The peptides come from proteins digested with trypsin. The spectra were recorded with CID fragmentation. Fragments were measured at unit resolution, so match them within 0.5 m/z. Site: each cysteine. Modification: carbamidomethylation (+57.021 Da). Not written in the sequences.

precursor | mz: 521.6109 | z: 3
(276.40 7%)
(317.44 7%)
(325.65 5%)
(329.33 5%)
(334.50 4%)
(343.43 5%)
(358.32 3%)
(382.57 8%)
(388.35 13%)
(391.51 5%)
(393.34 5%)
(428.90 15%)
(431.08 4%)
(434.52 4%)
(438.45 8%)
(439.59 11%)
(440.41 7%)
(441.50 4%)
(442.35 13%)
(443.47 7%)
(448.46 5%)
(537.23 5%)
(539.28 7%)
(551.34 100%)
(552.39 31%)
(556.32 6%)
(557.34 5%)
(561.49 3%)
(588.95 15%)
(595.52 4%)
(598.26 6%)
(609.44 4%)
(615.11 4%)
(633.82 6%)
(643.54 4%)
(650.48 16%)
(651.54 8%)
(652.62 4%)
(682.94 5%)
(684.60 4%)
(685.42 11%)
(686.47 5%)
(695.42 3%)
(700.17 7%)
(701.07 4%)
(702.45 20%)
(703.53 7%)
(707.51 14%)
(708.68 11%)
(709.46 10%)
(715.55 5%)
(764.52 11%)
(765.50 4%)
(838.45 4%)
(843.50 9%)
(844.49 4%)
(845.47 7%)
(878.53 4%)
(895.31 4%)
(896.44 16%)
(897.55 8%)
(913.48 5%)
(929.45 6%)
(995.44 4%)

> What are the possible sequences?
KAEINENGGVYAGLK
Probability correct: 0.99

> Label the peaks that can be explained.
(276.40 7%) ?
(317.44 7%) ?
(325.65 5%) ?
(329.33 5%) b3
(334.50 4%) ?
(343.43 5%) ?
(358.32 3%) ?
(382.57 8%) y8^2
(388.35 13%) y4
(391.51 5%) ?
(393.34 5%) ?
(428.90 15%) b8^2
(431.08 4%) ?
(434.52 4%) ?
(438.45 8%) ?
(439.59 11%) y9^2
(440.41 7%) ?
(441.50 4%) ?
(442.35 13%) b4
(443.47 7%) ?
(448.46 5%) ?
(537.23 5%) ?
(539.28 7%) ?
(551.34 100%) y5
(552.39 31%) y5 iso1
(556.32 6%) b5
(557.34 5%) ?
(561.49 3%) y11^2
(588.95 15%) ?
(595.52 4%) ?
(598.26 6%) ?
(609.44 4%) ?
(615.11 4%) ?
(633.82 6%) ?
(643.54 4%) ?
(650.48 16%) y6
(651.54 8%) y6 iso1
(652.62 4%) ?
(682.94 5%) ?
(684.60 4%) ?
(685.42 11%) b6
(686.47 5%) b6 iso1
(695.42 3%) ?
(700.17 7%) ?
(701.07 4%) ?
(702.45 20%) ?
(703.53 7%) ?
(707.51 14%) y7
(708.68 11%) ?
(709.46 10%) ?
(715.55 5%) ?
(764.52 11%) y8
(765.50 4%) y8 iso1
(838.45 4%) b8-18
(843.50 9%) ?
(844.49 4%) ?
(845.47 7%) ?
(878.53 4%) y9
(895.31 4%) ?
(896.44 16%) b9-17
(897.55 8%) b9-17 iso1
(913.48 5%) b9
(929.45 6%) ?
(995.44 4%) ?

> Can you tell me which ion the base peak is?
m/z 551.34, ion y5, the last 5 residues (YAGLK), charge 1+.

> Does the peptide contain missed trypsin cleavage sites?
1 in total, after K1.

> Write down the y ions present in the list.
y4, y5, y6, y7, y8, y9 and y11.

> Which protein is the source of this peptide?
Valine--tRNA ligase (valS, Q6MQK8, Bdellovibrio bacteriovorus), residues 303 to 317.